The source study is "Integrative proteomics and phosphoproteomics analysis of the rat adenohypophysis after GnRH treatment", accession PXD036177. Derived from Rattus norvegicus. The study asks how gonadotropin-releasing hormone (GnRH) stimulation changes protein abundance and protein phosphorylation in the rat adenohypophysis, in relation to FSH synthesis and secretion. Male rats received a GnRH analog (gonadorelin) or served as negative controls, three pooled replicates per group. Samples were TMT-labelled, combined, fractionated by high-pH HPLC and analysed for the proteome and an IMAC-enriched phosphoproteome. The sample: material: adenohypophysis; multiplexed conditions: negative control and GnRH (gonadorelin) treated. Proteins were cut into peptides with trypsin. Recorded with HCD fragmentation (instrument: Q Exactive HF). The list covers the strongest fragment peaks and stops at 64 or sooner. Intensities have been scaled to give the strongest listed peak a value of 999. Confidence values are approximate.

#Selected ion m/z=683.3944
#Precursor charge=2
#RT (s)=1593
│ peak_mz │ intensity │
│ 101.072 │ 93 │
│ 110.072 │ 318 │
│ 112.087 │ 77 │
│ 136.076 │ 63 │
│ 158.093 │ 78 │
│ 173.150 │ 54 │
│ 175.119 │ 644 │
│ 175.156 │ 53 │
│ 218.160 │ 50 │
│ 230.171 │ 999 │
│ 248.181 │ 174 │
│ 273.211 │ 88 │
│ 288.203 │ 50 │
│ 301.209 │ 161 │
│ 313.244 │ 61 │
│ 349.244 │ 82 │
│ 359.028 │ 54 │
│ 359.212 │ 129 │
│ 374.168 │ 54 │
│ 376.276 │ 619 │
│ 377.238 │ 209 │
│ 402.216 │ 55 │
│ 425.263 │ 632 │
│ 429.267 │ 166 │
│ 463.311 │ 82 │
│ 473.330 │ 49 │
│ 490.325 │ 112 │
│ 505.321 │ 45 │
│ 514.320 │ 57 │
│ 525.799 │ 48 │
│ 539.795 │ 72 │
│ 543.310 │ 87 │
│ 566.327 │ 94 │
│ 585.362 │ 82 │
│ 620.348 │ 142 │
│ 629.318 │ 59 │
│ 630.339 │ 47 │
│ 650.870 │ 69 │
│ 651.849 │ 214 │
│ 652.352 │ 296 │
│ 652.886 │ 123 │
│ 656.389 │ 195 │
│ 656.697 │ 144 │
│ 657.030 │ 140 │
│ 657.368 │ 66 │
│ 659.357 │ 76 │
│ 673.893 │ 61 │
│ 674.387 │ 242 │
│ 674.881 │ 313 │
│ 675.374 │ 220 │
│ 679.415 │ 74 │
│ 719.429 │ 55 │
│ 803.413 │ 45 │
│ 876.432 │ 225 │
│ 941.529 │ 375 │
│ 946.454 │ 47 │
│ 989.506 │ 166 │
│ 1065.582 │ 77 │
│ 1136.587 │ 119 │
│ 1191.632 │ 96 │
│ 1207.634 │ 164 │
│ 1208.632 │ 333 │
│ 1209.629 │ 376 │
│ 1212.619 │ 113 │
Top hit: [TMT6plex]-AGGQLGLDHLR, probability 0.99
Modified residues: a TMT 6/10/11-plex tag on the N-terminus
Molecular formula: C56[13C]4H101N18[15N]O17
Backbone bonds with an ion: 6 of 10
Order taken from the database: G2-Q4, G6-D8
Marked peaks:
  175.12 y1
  288.20 y2
  425.26 y3
  1065.58 y10
  301.21 b1
  543.31 b4
  656.39 b5
  941.53 b8
  539.80 b9^2+
  158.09 y1-NH3
  273.21 a1
  674.39 parent-H2O^2+
  674.88 parent-NH3^2+
  101.07 Imm-Q
  110.07 Imm-H
  112.09 Imm-R-NH3
  230.17 intact tag